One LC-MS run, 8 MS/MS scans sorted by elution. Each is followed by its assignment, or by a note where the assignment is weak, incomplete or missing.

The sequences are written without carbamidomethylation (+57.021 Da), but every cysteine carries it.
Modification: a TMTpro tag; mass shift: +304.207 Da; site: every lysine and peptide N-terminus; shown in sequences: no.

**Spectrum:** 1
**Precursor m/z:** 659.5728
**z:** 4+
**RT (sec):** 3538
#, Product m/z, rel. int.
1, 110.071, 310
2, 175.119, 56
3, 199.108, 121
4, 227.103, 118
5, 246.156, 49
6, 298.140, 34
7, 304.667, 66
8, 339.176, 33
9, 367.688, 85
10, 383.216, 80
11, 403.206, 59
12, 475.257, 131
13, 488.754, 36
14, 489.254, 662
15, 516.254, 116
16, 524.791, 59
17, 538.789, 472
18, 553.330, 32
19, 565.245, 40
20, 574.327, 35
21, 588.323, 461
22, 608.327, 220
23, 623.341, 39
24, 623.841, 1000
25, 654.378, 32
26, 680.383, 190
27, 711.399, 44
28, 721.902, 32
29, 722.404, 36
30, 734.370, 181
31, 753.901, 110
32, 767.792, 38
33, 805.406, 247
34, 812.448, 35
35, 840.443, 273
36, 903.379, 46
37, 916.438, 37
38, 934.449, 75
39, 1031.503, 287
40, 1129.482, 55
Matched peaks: imm H = 110.071; y1 = 175.119; internal-PE-CO = 199.108; internal-PE = 227.103; y2 = 246.156; internal-PEA = 298.140; y5++ = 304.667; y6-H3PO4++ = 339.176; y7-H3PO4++ = 367.688; y3 = 383.216; y8-H3PO4++ = 403.206; b6++ = 489.254; y10-H3PO4++ = 516.254; b7++ = 538.789; b2 = 553.330; y10++ = 565.245; b8++ = 588.323; y5 = 608.327; b9++ = 623.841; b3 = 654.378; b10++ = 680.383; b4 = 711.399; y7-H3PO4 = 734.370; b11++ = 753.901; y8-H3PO4 = 805.406; a5 = 812.448; b5 = 840.443; y8 = 903.379; y9-H3PO4 = 934.449; y10-H3PO4 = 1031.503; y10 = 1129.482
Assignment: TFTGEHVVALM(+15.99)PEAGS(+79.97)PQHAR [firm]
Mods: oxidation on M11 and phosphorylation on S16
Error: +1.3 ppm
Species: Mus musculus

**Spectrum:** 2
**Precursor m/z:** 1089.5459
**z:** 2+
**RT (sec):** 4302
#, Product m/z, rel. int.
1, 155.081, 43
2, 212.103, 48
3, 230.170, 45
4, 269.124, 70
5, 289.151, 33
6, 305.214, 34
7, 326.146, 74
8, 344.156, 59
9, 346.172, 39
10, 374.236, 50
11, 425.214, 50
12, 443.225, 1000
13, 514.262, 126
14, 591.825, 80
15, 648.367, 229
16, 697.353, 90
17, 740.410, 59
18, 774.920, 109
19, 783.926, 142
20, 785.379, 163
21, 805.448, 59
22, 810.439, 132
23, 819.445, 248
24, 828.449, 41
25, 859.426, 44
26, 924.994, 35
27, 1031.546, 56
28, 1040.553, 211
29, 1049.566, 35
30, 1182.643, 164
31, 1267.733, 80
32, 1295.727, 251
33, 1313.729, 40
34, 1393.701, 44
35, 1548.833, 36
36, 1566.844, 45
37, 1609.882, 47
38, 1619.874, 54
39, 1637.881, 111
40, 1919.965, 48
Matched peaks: internal-PG = 155.081; internal-PGG = 212.103; internal-PGGG = 269.124; y4 = 289.151; intact tag = 305.214; internal-PGGGG = 326.146; y5 = 346.172; y6 = 443.225; y7 = 514.262; b8-H3PO4++ = 740.410; b9-H3PO4++ = 783.926; y10 = 785.379; b10-H3PO4++ = 819.445; b10-H2O++ = 859.426; b13-H3PO4++ = 924.994; parent-H3PO4++ = 1040.553; b5-H3PO4 = 1182.643; b6-H3PO4 = 1295.727; b6 = 1393.701; b9-H3PO4 = 1566.844; b10-H3PO4 = 1637.881
Assignment: S(+79.97)CKSELPSSAPGGGGV [good]; SCKS(+79.97)ELPSSAPGGGGV [speculative]
Positional isomers that this scan does not fully resolve.
Mods: phosphorylation on S1
Error: +4.0 ppm
Species: Mus musculus

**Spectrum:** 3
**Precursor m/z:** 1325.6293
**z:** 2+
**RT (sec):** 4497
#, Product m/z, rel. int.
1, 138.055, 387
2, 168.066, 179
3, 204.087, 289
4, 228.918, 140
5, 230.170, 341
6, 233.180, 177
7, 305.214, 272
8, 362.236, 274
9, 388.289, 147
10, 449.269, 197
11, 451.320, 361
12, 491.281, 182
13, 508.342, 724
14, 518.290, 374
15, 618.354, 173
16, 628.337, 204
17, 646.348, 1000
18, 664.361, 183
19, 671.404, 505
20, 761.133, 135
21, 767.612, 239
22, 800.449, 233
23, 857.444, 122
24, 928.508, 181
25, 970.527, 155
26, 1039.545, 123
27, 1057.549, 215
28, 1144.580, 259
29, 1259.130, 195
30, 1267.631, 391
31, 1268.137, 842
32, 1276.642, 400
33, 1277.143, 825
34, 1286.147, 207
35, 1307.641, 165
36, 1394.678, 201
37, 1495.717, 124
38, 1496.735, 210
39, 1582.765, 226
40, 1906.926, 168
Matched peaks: intact tag = 305.214; b1 = 362.236; b2 = 449.269; y1 = 451.320; y2 = 508.342; b3-H3PO4 = 518.290; b4-H3PO4 = 646.348; y3 = 671.404; y4 = 800.449; b6-H3PO4 = 857.444; y5 = 928.508; b7-H3PO4 = 970.527; y6-H2O = 1039.545; y6 = 1057.549; y7 = 1144.580; parent-H3PO4++ = 1276.642; parent-H3PO4++ 13C = 1277.143; y8 = 1307.641; y9 = 1394.678; y10 = 1495.717; y11 = 1582.765; y14 = 1906.926
Assignment: GSS(+79.97)QPNLSTSYSEQEYGK [firm]
Mods: phosphorylation on S3
Error: -0.6 ppm
Species: Mus musculus

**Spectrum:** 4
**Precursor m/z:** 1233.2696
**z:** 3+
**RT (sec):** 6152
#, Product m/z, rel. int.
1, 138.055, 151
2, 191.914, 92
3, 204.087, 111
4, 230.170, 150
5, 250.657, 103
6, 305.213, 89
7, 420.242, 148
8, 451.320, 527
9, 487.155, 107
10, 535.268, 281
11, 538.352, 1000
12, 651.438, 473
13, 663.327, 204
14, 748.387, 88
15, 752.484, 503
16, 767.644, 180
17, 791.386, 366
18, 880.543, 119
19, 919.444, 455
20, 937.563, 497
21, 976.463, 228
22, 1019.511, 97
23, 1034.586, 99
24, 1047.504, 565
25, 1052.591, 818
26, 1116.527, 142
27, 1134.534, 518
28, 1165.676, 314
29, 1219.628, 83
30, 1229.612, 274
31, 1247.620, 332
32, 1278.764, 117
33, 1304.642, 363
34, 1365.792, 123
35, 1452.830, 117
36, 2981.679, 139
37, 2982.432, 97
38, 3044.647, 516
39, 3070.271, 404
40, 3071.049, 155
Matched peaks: intact tag = 305.213; b1 = 420.242; y1 = 451.320; b2 = 535.268; y2 = 538.352; y3 = 651.438; b3 = 663.327; y4 = 752.484; b4 = 791.386; y5 = 880.543; b5 = 919.444; y6 = 937.563; b6 = 976.463; a7 = 1019.511; y7-H2O = 1034.586; b7 = 1047.504; y7 = 1052.591; b8-H2O = 1116.527; b8 = 1134.534; y8 = 1165.676; a9 = 1219.628; b9-H2O = 1229.612; b9 = 1247.620; y9 = 1278.764; b10 = 1304.642; y10 = 1365.792; y11 = 1452.830
Assignment: DDQQQGASLGTS(+79.97)QDNSQTSSLIDGQTLSK [tentative]; DDQQQGASLGTSQDNS(+79.97)QTSSLIDGQTLSK [speculative]; DDQQQGASLGTSQDNSQT(+79.97)SSLIDGQTLSK [speculative]; DDQQQGASLGT(+79.97)SQDNSQTSSLIDGQTLSK [speculative]
Positional isomers that this scan does not fully resolve.
Species: Mus musculus

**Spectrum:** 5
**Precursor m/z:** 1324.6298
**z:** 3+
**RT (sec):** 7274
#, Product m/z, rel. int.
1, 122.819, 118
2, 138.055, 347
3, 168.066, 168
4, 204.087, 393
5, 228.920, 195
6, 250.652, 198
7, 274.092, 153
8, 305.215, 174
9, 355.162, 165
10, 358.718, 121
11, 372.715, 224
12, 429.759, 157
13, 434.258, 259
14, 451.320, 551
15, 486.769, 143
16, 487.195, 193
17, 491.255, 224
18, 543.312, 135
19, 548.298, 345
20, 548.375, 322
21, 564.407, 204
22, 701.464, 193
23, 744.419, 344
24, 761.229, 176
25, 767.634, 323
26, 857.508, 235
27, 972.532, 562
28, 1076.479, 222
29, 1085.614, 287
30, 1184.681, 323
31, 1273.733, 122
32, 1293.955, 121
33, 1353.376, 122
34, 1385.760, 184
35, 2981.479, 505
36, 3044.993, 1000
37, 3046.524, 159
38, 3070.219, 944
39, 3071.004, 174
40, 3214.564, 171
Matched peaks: intact tag = 305.215; internal-PEQ = 355.162; b1 = 434.258; y1 = 451.320; b2 = 548.298; y2 = 564.407; y3 = 701.464; b4 = 744.419; b5 = 857.508; b6 = 972.532; b7 = 1085.614; b8 = 1184.681; b10 = 1385.760
Assignment: ENPVLDIVSNPEQSAVEQGDS(+79.97)NSSFNEHLK [speculative]; ENPVLDIVSNPEQSAVEQGDSNSS(+79.97)FNEHLK [speculative]; ENPVLDIVSNPEQSAVEQGDSNS(+79.97)SFNEHLK [speculative]; ENPVLDIVSNPEQS(+79.97)AVEQGDSNSSFNEHLK [speculative]
Positional isomers that this scan does not fully resolve.

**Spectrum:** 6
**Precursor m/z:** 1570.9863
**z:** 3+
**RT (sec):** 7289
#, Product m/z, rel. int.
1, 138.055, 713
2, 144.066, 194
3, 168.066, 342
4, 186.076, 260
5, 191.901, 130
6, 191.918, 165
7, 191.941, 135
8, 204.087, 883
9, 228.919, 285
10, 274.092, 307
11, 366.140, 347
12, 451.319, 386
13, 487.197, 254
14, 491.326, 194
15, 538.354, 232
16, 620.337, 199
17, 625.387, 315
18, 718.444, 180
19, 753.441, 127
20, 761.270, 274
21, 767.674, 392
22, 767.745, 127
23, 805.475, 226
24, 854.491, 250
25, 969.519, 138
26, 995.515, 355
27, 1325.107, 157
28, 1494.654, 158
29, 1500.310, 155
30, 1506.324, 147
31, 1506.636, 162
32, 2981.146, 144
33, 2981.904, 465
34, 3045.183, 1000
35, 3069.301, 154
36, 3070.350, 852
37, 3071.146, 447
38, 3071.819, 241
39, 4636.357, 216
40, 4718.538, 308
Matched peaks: y1 = 451.319; y2 = 538.354; b2 = 620.337; y3 = 625.387; y4 = 753.441; y5 = 854.491; y6 = 969.519; b5 = 995.515
Assignment: WELFDQHEES(+79.97)EEEENQNQEEES(+79.97)EDEEDTQSSK [good]
Mods: phosphorylation on S10 and phosphorylation on S22
Error: +13.5 ppm
Species: Mus musculus

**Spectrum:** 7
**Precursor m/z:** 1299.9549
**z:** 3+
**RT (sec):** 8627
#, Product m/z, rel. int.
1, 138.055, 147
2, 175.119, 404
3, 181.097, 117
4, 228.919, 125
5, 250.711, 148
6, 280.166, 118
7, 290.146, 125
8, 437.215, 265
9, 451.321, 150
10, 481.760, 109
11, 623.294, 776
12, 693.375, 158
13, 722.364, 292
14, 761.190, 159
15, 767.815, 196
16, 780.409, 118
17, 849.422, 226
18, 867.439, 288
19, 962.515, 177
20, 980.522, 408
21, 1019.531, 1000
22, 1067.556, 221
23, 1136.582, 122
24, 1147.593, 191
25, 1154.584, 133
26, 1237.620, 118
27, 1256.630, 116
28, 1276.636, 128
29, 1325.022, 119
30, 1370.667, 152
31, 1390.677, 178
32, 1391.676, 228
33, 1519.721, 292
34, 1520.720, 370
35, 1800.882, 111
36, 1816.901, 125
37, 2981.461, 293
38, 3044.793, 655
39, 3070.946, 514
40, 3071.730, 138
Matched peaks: y1 = 175.119; y2 = 290.146; y3 = 437.215; y4 = 623.294; b4 = 693.375; y5 = 722.364; b5 = 780.409; b6-H2O = 849.422; b6 = 867.439; b7-H2O = 962.515; b7 = 980.522; y8 = 1019.531; b8 = 1067.556; b9-H2O = 1136.582; y9 = 1147.593; b9 = 1154.584; b10-H2O = 1237.620; y10 = 1276.636; y11 = 1390.677; y11 13C = 1391.676; y12 = 1519.721; y12 13C = 1520.720; y15 = 1816.901
Assignment: AESTSSISSTNS(+79.97)LSAATTPTVENEQPSLVWFDR picked at isotope +1 [good]
Mods: phosphorylation on S12

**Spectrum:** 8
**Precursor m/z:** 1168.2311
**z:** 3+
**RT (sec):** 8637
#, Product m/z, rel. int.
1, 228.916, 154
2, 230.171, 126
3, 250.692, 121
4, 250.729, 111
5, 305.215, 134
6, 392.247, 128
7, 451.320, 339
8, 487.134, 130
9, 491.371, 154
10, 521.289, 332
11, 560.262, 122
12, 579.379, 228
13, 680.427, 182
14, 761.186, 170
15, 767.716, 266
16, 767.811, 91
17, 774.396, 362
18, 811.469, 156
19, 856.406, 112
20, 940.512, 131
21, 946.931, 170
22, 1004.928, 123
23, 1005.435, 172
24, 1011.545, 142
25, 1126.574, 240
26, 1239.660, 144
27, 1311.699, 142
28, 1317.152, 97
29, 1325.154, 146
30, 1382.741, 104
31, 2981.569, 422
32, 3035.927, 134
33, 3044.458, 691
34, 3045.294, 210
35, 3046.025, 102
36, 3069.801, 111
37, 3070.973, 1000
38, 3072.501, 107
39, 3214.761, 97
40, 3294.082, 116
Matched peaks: intact tag = 305.215; b1 = 392.247; y1 = 451.320; b2 = 521.289; y2 = 579.379; y3 = 680.427; b5-H3PO4 = 774.396; y4 = 811.469; y5 = 940.512; b16++ = 1004.928; b16++ 13C = 1005.435; y6 = 1011.545; y7 = 1126.574; y8 = 1239.660
Assignment: SEPSS(+79.97)PDHGSSAIEQDLAALDAEMTQK [fair]; SEPS(+79.97)SPDHGSSAIEQDLAALDAEMTQK [speculative]
Positional isomers that this scan does not fully resolve.

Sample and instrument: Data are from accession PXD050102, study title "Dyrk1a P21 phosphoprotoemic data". In terms of species, the sample is from Mus musculus. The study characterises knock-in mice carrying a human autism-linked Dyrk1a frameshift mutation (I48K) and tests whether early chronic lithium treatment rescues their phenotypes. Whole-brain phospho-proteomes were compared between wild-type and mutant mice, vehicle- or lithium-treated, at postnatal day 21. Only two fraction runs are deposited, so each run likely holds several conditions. The sample: material: whole brain; time: postnatal day 21; extract: phosphopeptide immunoaffinity enrichment. Digestion enzyme: trypsin. Recorded with HCD fragmentation (instrument: Orbitrap Fusion).